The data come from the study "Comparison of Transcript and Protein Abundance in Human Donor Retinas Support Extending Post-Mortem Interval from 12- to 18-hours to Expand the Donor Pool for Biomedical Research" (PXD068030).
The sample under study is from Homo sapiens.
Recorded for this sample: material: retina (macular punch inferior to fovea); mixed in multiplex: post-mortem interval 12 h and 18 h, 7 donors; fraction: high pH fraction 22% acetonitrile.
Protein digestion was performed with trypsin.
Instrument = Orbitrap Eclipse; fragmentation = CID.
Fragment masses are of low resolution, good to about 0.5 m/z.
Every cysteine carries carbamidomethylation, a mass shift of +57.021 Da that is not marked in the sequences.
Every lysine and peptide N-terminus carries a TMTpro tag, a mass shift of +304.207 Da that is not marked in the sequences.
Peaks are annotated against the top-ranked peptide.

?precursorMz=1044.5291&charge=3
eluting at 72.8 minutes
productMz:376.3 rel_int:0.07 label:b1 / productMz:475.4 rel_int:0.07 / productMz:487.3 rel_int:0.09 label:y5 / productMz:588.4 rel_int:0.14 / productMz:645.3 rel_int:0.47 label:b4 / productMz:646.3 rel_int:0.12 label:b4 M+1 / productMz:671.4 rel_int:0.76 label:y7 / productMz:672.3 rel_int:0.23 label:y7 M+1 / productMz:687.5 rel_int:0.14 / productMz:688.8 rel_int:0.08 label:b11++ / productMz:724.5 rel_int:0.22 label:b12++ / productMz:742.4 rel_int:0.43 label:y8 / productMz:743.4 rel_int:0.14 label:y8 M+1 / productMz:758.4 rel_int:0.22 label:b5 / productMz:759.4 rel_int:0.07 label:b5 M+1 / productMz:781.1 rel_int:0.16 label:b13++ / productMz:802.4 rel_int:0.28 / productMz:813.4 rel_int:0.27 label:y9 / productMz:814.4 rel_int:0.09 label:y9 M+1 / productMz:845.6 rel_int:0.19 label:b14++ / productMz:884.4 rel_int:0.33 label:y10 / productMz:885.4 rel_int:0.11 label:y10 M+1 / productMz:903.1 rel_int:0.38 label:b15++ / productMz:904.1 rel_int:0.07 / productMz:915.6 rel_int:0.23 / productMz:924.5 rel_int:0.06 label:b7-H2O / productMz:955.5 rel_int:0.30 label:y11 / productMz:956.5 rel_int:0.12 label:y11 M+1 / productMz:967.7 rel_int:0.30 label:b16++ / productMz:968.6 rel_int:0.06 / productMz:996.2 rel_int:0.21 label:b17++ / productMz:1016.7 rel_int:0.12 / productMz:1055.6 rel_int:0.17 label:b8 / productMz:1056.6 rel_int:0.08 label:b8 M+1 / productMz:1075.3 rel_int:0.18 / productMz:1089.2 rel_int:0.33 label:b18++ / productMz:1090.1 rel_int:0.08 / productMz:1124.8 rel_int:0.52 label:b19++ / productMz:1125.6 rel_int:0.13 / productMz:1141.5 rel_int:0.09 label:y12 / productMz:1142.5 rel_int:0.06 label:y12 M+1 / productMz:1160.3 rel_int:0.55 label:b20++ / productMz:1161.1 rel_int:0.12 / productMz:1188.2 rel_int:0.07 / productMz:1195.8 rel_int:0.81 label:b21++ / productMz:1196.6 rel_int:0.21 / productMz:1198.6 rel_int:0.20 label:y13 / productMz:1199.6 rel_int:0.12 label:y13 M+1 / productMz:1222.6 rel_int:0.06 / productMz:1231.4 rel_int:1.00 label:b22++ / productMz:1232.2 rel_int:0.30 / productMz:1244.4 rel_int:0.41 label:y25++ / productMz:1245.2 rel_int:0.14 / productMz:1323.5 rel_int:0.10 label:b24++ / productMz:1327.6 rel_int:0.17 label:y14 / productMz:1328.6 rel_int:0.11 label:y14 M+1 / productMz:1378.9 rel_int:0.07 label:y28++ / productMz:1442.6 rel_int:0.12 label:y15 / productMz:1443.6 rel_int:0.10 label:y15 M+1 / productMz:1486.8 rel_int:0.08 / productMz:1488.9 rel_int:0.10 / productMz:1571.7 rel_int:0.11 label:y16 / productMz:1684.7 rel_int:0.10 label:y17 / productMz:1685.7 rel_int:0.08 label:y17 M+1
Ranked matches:
* AGPDLPSLPSHALEDEGWAAAAPSPGSAR	high, 99%
Modifications: only the fixed ones
Molecular formula: C131[13C]7H212N36[15N]2O45
Theoretical neutral mass: 3130.5644 Da
Mass error: +0.3 ppm
Explained intensity: 81%
Neutral mass: 3130.565 Da
Order not fixed by the main ion series: G2-D4, P6-L8, P9-H11, P23-S24, P25-R29